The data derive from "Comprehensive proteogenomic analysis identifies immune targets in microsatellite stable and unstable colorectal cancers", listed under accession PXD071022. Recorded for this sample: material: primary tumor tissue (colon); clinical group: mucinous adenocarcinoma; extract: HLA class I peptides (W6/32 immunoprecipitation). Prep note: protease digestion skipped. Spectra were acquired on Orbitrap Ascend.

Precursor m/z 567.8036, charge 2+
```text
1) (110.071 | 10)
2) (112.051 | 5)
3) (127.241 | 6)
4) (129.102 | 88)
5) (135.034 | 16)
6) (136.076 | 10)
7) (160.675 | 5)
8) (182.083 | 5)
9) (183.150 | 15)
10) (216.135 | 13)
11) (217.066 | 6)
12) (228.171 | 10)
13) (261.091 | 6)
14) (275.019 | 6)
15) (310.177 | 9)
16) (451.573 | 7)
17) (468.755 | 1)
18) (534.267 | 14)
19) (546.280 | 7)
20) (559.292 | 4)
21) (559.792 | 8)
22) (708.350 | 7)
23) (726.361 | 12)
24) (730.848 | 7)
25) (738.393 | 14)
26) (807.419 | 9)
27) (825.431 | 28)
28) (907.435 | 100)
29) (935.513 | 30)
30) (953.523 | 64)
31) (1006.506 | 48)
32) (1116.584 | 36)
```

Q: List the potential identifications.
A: {"KVMEIHSKY": "confident"}

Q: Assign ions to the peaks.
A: 110.07: imm H, 136.08: imm Y, 182.08: y1, 216.14: int. SK, 228.17: b2, 261.09: int. ME, 310.18: y2, 468.76: b8-NH3++, 534.27: y4, 559.29: precursor-NH3++, 738.39: b6, 807.42: b7-H2O, 825.43: b7, 907.44: y7, 935.51: b8-H2O, 953.52: b8, 1006.51: y8